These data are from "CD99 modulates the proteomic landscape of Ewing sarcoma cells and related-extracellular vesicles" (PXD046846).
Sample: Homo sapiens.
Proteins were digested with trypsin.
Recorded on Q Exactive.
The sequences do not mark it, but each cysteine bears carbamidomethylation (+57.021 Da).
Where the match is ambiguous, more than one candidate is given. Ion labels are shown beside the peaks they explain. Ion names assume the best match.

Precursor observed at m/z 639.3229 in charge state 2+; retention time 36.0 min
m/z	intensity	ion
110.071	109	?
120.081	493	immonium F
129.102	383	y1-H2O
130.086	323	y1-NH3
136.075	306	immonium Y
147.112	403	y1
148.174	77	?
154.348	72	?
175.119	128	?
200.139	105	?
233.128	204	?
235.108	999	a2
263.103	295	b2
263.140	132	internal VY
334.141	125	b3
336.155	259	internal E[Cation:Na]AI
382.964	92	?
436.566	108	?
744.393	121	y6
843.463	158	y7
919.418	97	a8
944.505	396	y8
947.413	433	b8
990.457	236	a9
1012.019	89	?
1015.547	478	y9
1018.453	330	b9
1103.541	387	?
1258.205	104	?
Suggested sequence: DFATVYVEAIK + a sodium ion in place of a proton (+21.982 Da) (site open) (highly likely, 90%)
Species: Bos taurus
Measured neutral mass: 1276.631 Da